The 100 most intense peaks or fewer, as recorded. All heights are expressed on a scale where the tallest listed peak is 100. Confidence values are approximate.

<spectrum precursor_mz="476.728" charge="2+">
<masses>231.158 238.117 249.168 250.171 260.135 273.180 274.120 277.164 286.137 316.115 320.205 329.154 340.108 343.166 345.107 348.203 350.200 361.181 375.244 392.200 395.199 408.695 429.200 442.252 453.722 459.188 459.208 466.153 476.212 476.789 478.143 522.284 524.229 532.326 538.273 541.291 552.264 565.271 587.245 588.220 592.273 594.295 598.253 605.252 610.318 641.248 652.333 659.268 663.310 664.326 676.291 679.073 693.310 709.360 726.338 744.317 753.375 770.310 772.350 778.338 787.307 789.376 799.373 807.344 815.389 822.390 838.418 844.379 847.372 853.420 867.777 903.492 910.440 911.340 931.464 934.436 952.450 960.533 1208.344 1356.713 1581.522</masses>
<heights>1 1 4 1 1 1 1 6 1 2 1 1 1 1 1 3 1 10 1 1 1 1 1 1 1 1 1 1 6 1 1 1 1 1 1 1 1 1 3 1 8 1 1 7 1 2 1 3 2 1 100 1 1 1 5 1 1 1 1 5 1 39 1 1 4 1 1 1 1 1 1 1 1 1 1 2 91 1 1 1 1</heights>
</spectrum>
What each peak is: 361.18 = y3 +ADR | 605.25 = y5 +ED | 676.29 = y6 +A | 789.38 = y7 +I | 277.16 = b2 +[+26.0157]-HI | 348.20 = b3 +A | 592.27 = b5 +ED | 663.31 = b6 +A | 778.34 = b7 +D | 459.19 = y4-17 | 587.25 = y5-18 | 588.22 = y5-17 | 659.27 = y6-17 | 772.35 = y7-17 | 249.17 = a2 | 320.21 = a3 | 952.45 = prec | 316.12 = int(AED) | 429.20 = int(IAED) | 250.17 = a2 M+1
Rank 1: [+26.0157]-HIAEDADR, probability 0.80

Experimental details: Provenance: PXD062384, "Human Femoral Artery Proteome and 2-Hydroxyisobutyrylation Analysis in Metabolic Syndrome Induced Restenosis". This sample is of Homo sapiens origin. The enzyme used for digestion was trypsin. Data acquired on timsTOF Pro. Fragment peaks have been charge-reduced to 1+ wherever their charge could be determined.